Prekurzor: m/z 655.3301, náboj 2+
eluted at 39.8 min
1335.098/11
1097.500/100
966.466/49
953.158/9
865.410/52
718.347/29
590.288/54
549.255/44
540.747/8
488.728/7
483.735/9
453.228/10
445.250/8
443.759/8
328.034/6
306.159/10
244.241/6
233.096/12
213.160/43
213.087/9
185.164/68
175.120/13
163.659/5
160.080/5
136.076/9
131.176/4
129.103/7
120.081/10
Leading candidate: LVMTFQHFMR [99%]
Calculated monoisotopic mass: 1308.6471 Da; Cleavages seen: 8 of 9; Source protein: Histone-lysine N-methyltransferase SMYD3 (SMYD3, Q9H7B4); Protein positions: 147-156
Annotated peaks:
175.120 → y1
306.159 → y2
453.228 → y3
590.288 → y4
718.347 → y5
865.410 → y6
966.466 → y7
483.735 → y7²⁺
1097.500 → y8
549.255 → y8²⁺
213.160 → b2
445.250 → b4
540.747 → y8-NH3²⁺
185.164 → a2
233.096 → internal MT
120.081 → immonium F

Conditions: Organism(s): Homo sapiens. Method used for fragmentation: HCD.